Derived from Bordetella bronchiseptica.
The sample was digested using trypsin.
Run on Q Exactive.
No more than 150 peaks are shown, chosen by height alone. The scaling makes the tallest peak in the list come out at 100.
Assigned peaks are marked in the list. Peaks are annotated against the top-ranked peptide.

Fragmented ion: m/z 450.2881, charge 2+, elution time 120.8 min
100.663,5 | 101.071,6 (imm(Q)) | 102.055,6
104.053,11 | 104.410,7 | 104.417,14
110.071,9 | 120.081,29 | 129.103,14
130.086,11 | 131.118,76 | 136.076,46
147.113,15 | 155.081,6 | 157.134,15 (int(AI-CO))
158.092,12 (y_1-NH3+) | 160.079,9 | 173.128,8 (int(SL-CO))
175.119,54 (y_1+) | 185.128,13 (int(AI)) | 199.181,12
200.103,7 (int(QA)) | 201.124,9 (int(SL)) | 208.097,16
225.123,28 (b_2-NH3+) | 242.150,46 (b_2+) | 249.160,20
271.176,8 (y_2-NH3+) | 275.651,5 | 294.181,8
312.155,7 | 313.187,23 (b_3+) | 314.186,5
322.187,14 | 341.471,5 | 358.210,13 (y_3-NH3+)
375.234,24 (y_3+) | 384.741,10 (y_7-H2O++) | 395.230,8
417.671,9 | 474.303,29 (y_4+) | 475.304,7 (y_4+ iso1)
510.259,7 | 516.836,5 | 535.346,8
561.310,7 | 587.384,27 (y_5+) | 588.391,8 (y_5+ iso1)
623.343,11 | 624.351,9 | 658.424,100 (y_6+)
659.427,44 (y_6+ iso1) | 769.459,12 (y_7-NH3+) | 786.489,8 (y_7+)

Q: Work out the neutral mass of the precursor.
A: The m/z less the proton mass (1.00728), all multiplied by 2, is 898.562 Da.

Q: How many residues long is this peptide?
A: It has 8 residues.

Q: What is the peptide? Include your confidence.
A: LQAIVSLR
Chance of being right: 0.99
Competing matches: none close

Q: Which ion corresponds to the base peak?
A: For m/z 658.424, the assignment is y_6+: the last 6 residues (AIVSLR), charge 1+.